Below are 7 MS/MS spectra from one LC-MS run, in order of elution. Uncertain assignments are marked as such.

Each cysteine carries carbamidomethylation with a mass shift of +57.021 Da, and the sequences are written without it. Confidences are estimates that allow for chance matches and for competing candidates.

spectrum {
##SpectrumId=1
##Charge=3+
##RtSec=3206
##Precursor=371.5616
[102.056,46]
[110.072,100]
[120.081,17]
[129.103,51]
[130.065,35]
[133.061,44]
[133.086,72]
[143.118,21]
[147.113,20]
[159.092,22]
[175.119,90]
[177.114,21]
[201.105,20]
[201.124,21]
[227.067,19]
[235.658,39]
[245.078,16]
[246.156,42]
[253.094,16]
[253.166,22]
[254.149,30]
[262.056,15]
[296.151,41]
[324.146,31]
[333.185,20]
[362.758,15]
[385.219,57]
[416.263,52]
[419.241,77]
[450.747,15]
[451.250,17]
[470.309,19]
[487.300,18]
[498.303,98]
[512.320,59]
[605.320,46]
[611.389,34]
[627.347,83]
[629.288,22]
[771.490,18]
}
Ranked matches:
* IPMFIVHKK, probability 55%
* IREIVQQVK, probability 5%
Another sequence also explains some of the peaks.
Fragment annotation (top candidate): immonium H (110.072); immonium F (120.081); y(1)-H2O (129.103); y(1) (147.113); y(6) (771.490)

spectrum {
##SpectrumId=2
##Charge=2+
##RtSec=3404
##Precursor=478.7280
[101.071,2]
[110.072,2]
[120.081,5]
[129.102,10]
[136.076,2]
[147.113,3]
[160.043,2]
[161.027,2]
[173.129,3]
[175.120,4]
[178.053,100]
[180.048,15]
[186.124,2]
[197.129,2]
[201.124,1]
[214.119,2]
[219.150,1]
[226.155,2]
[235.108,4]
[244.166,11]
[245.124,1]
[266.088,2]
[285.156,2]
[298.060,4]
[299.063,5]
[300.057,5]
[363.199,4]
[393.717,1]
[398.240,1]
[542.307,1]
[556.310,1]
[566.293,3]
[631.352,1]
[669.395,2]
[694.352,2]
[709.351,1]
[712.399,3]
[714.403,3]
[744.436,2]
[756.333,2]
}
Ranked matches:
* DFQYIDR, probability 90%
Molecular formula: C43H61N11O14
Fragment annotation: immonium Q (101.071); immonium F (120.081); immonium Y (136.076); y(1) (175.120); a(2) (235.108); y(4) (566.293); y(5) (694.352)

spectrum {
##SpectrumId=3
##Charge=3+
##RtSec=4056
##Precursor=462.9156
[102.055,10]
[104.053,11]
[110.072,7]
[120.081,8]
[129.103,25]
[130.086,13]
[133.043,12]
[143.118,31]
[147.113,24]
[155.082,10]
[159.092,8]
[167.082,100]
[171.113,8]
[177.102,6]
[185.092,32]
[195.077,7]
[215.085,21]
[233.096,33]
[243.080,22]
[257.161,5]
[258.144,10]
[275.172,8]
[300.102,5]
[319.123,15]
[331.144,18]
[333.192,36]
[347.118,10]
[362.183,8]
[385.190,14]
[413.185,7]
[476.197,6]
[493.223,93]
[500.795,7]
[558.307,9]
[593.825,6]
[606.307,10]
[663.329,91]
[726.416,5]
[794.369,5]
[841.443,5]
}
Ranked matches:
* EAADLDRLIDQK, probability 90%
Molecular formula: C58H99N17O22 | Taxon: Mus musculus
Fragment annotation: a(1) (102.055); y(1)-H2O (129.103); y(1)-NH3 (130.086); y(1) (147.113); y(2)-H2O (257.161); y(2)-NH3 (258.144); y(2) (275.172); y(8)^2 (500.795); y(9)^2 (558.307); y(10)^2 (593.825)

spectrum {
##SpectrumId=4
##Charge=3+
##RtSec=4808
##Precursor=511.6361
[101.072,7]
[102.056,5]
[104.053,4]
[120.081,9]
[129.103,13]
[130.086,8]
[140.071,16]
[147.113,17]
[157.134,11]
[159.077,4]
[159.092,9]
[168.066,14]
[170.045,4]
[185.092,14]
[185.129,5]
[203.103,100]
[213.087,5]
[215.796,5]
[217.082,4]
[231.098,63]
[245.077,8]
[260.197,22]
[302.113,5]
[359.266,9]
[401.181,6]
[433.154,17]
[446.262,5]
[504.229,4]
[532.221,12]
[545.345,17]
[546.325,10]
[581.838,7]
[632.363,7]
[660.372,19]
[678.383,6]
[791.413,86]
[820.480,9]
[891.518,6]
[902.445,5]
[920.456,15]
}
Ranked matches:
* VGLTASLAGPHAILGR, probability 90%
Molecular formula: C68H117N21O19 | Taxon: Mus musculus
Fragment annotation: a(2) (129.103); y(9)^2 (446.262); y(11)^2 (546.325); y(12)^2 (581.838); y(13)^2 (632.363); y(8) (820.480); y(9) (891.518)
Likely co-fragmented peptide: TEMDWVLK/2 at m/z 511.26, with y(1) (147.113); b(2) (231.098); y(2) (260.197); y(3) (359.266); y(4) (545.345); y(5) (660.372); y(6) (791.413); y(7) (920.456)

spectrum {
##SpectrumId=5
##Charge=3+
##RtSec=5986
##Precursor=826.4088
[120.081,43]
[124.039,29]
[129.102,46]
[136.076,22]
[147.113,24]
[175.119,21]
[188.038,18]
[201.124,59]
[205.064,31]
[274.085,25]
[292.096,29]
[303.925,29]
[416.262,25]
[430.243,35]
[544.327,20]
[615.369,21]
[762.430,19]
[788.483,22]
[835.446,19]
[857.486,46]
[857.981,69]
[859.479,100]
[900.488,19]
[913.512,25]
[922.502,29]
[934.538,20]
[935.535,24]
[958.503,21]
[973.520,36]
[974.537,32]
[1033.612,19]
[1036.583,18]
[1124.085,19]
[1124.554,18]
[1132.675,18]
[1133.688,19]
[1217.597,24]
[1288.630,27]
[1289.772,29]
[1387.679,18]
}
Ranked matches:
* VSNGAGSMSVSLVADENPFAQGALR, probability 90%
Molecular formula: C104H169N31O37S | Taxon: Mus musculus
Fragment annotation: immonium F (120.081); y(1) (175.119); y(4) (416.262); y(8)^2 (430.243); y(5) (544.327); y(6) (615.369); y(7) (762.430); y(16)-NH3^2 (835.446); y(8) (859.479); y(9) (973.520); y(11) (1217.597); y(12) (1288.630); y(13) (1387.679)

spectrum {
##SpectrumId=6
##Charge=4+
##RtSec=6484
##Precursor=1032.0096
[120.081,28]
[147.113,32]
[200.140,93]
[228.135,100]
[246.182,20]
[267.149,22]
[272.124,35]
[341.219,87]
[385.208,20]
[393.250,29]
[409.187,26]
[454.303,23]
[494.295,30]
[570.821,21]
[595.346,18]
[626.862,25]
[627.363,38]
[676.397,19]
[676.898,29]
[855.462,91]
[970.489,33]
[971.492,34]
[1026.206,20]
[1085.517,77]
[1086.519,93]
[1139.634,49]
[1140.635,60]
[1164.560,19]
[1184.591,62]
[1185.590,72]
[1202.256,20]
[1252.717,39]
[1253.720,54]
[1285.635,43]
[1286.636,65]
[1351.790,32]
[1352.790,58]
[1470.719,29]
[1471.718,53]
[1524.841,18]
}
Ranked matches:
* FFNILTTNTDGKTEFISSMEGFKYPVYAVQWHPEK, probability 60%
Fragment annotation: immonium F (120.081); y(1) (147.113); a(2) (267.149); b(3) (409.187); y(25)-H2O^2 (1470.719)
Likely co-fragmented peptide: NIILEEGKEILVGDVGQTVDDPYTTFVK/3 at m/z 1031.54, with b(2) (228.135); y(2) (246.182); b(3) (341.219); y(3) (393.250); b(4) (454.303); y(4) (494.295); y(5) (595.346); y(7) (855.462); y(8) (970.489); y(9) (1085.517); b(10) (1139.634); y(10) (1184.591); b(11) (1252.717); y(11) (1285.635); b(12) (1351.790)

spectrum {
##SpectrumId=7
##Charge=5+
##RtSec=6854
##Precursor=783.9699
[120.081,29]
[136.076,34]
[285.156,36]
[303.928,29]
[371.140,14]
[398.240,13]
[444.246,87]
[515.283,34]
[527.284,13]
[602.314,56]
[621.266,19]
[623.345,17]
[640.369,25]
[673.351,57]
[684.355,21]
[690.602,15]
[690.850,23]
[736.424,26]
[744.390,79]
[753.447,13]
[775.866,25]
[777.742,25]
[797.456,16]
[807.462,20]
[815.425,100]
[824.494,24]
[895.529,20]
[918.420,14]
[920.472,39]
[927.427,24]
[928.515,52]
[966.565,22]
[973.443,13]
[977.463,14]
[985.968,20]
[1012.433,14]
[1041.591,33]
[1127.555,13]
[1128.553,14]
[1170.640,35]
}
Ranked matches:
* DHEKDAFEHIVTQFSSVPVSVVSDSYDIYNACEK, probability 60%
Fragment annotation: immonium F (120.081); immonium Y (136.076); y(5) (621.266); b(13)^2 (775.866); b(16)-H2O^2 (927.427); y(17)^2 (973.443); b(17)-NH3^2 (977.463); b(17)^2 (985.968); y(8) (1012.433); b(20)^2 (1127.555)
Likely co-fragmented peptide: GNLLELLAAASAPAEK/2 at m/z 784.44, with b(3) (285.156); b(4) (398.240); y(4) (444.246); y(5) (515.283); b(5) (527.284); y(6) (602.314); b(6) (640.369); y(7) (673.351); y(8) (744.390); b(7) (753.447); y(9) (815.425); b(8) (824.494); b(9) (895.529); y(10) (928.515); b(10) (966.565); y(11) (1041.591); y(12) (1170.640)

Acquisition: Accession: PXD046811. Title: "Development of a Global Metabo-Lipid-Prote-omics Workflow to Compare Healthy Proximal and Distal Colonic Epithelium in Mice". Organism(s): Mus musculus. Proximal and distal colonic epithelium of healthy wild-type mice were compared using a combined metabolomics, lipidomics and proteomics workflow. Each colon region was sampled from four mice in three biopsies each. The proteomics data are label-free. Recorded for this sample: genotype: wild type; health: healthy. Digestion enzyme: trypsin. For these measurements the instrument was Q Exactive HF-X and fragmentation was done by HCD.